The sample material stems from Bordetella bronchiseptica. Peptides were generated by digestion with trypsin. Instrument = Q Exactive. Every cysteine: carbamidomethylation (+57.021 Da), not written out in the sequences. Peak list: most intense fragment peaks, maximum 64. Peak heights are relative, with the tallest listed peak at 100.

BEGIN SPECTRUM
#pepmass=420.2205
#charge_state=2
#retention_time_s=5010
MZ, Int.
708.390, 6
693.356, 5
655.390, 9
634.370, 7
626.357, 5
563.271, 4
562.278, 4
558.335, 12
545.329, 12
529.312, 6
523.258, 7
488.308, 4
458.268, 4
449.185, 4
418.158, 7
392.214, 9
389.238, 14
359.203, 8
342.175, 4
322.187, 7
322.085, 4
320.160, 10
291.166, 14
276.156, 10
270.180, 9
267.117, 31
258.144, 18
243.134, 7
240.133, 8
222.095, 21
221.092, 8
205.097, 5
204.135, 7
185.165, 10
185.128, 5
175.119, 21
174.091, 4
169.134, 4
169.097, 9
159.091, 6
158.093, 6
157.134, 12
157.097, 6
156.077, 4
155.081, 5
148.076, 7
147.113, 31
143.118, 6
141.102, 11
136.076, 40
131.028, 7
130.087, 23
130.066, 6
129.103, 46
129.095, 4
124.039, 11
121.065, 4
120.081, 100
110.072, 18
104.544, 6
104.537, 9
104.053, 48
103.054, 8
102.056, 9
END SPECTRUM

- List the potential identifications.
  * MYGVLEK [99%]

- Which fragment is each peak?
  104.05 imm(M) | 129.10 y1-H2O | 136.08 imm(Y) | 147.11 y1 | 267.12 a2 | 130.09 y1-NH3 | 258.14 y2-H2O | 389.24 y3 | 545.33 y5 | 320.16 internal YGV | 276.16 y2 | 102.06 imm(E) | 270.18 internal GVL | 708.39 y6 | 488.31 y4

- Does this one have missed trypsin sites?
  None were missed.

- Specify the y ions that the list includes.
  y1, y2, y3, y4, y5 and y6.

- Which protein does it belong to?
  Small ribosomal subunit protein uS4 (rpsD, P0A4C6), residues 65 to 71.

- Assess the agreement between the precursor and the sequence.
  The theoretical value, m/z 420.2202, yields a relative error of +0.7 ppm.